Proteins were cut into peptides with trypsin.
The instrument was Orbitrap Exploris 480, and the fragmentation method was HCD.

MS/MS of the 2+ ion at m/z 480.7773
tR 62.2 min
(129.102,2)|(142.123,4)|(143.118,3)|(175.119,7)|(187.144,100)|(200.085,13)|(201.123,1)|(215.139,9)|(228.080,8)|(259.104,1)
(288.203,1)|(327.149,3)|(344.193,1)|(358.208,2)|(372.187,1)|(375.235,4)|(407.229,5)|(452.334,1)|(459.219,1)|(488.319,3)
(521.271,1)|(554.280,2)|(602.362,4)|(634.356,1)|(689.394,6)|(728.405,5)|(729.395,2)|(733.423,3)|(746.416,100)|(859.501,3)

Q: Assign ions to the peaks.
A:
ion	m/z
y1	175.119
a2	187.144
int(LS)	201.123
b2	215.139
int(GSN)	259.104
y2	288.203
y3-NH3	358.208
int(IGSN)	372.187
y3	375.235
y4	488.319
y5	602.362
y6	689.394
y7-H2O	728.405
y7-NH3	729.395
y7	746.416
y8	859.501

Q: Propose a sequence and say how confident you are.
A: TIGSNLSIR
Estimated probability: 99%